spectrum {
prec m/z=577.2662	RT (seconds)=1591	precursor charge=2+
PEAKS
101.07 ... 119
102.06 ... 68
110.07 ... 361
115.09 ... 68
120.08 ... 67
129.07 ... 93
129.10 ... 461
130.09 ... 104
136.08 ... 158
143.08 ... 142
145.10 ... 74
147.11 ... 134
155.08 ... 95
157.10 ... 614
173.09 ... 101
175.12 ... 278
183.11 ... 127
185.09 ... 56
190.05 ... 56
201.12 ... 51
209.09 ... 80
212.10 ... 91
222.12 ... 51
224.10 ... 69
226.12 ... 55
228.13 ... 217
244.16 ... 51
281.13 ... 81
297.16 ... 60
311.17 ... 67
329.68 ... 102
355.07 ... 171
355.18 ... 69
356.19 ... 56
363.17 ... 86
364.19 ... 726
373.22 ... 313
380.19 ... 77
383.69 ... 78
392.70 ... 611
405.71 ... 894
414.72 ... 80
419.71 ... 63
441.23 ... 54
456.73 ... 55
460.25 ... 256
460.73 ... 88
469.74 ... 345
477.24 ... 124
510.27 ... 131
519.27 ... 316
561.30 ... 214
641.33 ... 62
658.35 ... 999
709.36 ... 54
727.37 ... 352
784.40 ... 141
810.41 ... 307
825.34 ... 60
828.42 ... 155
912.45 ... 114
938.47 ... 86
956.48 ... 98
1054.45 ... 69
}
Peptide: VGATS[+79.9663]PTSPTR (0.99)
Formula: C44H77N14O20P
Explained intensity: 50%
Backbone bonds with an ion: 9 of 10
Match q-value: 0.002
Organism: Drosophila melanogaster
Residues whose order the peaks leave open: P9-T10
Labelled peaks: 101.07 (int(GA-CO)); 129.07 (int(GA)); 129.10 (a(2)); 145.10 (int(AT-CO)); 155.08 (int(AT-H2O)); 157.10 (b(2)); 173.09 (int(AT)); 175.12 (y(1)); 185.09 (int(SP)); 228.13 (b(3)); 311.17 (b(4)-H2O); 329.68 (y(6)(2+)); 356.19 (y(3)-NH3); 364.19 (y(7)-H3PO4(2+)); 373.22 (y(3)); 414.72 (y(8)-H3PO4(2+)); 460.25 (y(4)); 561.30 (y(5)); 641.33 (y(6)-NH3); 658.35 (y(6)); 727.37 (y(7)-H3PO4); 825.34 (y(7)); 828.42 (y(8)-H3PO4); 956.48 (y(10)-H3PO4); 1054.45 (y(10))

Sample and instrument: The sample comes from Drosophila melanogaster. Digest: trypsin. The mass spectrometer used was Q Exactive, with HCD as the fragmentation method.